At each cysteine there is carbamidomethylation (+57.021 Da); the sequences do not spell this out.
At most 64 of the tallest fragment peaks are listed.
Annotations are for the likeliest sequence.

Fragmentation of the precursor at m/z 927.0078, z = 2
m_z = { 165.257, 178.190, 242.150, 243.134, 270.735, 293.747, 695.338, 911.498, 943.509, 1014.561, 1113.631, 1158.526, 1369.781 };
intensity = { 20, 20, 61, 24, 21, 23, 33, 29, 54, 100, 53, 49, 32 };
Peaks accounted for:
m/z 242.15: b2
m/z 243.13: internal-LE
m/z 943.51: y9
m/z 1014.56: y10
m/z 1113.63: y11
First choice: LQLEQQVATGPALDNKK - fairly high, 90%
Explained intensity: 56%
Bond coverage: 4 of 16
Protein: Plexin-B2 (PLXNB2, O15031)
Position in protein: 61-77
Taxon: Homo sapiens
Neutral mass: 1852.001 Da

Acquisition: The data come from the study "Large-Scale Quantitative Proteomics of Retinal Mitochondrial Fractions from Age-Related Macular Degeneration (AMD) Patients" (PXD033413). Source species: Homo sapiens. Digest: trypsin. Instrument | Orbitrap Fusion Lumos.